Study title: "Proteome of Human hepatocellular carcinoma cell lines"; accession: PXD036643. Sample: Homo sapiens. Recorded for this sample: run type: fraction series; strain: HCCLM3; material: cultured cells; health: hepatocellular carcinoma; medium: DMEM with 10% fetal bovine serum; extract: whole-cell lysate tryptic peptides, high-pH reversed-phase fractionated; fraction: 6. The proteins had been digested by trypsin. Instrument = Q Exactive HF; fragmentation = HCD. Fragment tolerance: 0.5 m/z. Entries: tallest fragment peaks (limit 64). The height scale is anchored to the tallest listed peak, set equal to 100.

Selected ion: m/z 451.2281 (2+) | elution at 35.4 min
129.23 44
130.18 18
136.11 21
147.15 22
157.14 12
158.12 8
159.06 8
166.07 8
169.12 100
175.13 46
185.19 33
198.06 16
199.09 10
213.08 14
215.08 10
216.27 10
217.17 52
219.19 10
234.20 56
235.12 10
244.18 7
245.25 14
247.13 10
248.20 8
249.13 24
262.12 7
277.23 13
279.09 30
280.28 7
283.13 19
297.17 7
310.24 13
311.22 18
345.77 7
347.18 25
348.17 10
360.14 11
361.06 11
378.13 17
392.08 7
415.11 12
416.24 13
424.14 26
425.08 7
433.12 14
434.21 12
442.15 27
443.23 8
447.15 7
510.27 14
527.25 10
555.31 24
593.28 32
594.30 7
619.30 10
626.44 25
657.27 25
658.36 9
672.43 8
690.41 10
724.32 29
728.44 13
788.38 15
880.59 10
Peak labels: y1 147.15, y2 234.20, y3 347.18, y4 510.27, y5 657.27, y6 788.38, b2 245.25, b3 392.08, b4 555.31, y1-H2O 129.23, a2 217.17, a4 527.25, prec-H2O 2+ 442.15, Imm-Y 136.11, y5 iso1 658.36
Match: LMM[+15.9949]YISK
Estimated confidence: fairly confident, 95%
Modified residues: oxidation on M3
Share of listed intensity explained: 32%
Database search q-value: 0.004
Measured neutral mass: 900.442 Da
Specificity: one end was not made by the enzyme
Order not fixed by the main ion series: none